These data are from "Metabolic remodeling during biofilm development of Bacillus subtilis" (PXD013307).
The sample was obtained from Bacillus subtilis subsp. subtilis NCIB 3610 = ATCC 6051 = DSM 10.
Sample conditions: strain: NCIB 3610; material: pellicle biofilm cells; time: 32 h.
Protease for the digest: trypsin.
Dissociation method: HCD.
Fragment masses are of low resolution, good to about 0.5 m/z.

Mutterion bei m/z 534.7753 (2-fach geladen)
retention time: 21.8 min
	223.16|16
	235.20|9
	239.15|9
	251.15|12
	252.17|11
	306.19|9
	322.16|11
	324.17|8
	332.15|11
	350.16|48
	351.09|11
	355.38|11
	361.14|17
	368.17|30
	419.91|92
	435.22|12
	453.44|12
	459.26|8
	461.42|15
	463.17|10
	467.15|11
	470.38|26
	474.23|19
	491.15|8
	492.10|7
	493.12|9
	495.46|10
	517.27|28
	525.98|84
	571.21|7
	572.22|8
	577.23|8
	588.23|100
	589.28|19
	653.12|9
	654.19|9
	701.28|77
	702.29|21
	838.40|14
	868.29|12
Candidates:
#1 ETHINLGRE (0.99)
Monoisotopic mass: 1067.5360 Da
Matched intensity: 70%
Backbone bonds with an ion: 6 of 8
Order not shown by the fragments: G7-E9
Explained peaks:
	223.16|16 "unknown"
	235.20|9 "unknown"
	239.15|9 "unknown"
	251.15|12 "unknown"
	252.17|11 "unknown"
	306.19|9 "unknown"
	322.16|11 "unknown"
	324.17|8 "unknown"
	332.15|11 "unknown"
	350.16|48 "b3-H2O"
	351.09|11 "b3-H2O M+1"
	355.38|11 "unknown"
	361.14|17 "y3"
	368.17|30 "b3"
	419.91|92 "y7^2"
	435.22|12 "unknown"
	453.44|12 "unknown"
	459.26|8 "unknown"
	461.42|15 "b8^2 or y8-H2O^2"
	463.17|10 "b4-H2O"
	467.15|11 "unknown"
	470.38|26 "y8^2"
	474.23|19 "y4"
	491.15|8 "unknown"
	492.10|7 "unknown"
	493.12|9 "unknown"
	495.46|10 "unknown"
	517.27|28 "unknown"
	525.98|84 "precursor-H2O^2"
	571.21|7 "y5-NH3"
	572.22|8 "unknown"
	577.23|8 "b5-H2O"
	588.23|100 "y5"
	589.28|19 "y5 M+1"
	653.12|9 "unknown"
	654.19|9 "unknown"
	701.28|77 "y6"
	702.29|21 "y6 M+1"
	838.40|14 "y7"
	868.29|12 "unknown"